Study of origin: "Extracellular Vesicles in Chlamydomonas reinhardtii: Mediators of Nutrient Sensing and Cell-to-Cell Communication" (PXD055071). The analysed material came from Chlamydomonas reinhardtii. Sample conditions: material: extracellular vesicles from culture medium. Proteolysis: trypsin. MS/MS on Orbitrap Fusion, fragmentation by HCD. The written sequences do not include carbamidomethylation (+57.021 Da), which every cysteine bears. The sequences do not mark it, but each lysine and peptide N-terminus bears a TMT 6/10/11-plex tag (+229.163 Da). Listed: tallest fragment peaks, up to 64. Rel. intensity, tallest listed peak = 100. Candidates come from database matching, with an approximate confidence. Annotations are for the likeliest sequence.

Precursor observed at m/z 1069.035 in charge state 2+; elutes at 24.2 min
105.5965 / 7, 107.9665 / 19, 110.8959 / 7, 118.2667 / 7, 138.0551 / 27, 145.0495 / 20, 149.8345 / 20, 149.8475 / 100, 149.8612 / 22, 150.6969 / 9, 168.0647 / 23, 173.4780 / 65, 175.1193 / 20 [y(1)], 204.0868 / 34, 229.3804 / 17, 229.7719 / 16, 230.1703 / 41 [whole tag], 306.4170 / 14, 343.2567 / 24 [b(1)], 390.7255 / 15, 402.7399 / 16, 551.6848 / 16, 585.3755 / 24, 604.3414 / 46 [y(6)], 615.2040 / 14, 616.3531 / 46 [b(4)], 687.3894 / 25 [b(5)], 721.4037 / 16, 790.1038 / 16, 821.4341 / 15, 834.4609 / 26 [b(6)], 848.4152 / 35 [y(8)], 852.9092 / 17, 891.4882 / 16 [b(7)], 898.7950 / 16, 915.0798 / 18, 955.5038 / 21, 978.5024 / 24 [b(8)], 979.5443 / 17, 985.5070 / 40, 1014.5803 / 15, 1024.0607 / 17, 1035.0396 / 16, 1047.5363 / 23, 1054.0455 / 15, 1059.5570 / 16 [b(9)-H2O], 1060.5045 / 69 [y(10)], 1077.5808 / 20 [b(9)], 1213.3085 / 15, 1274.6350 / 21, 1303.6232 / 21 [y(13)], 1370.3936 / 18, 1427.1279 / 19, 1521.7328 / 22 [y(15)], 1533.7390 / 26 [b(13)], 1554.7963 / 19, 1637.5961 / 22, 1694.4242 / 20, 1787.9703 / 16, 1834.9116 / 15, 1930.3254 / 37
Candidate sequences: {"LASDAFGSVPDEDAATSVR": "99%"}
Modified residues: only the fixed ones
Calculated mass: 2136.0538 Da
Matched intensity: 33%
Bonds covered: 10 of 18
Species: Chlamydomonas reinhardtii
Observed mass: 2136.055 Da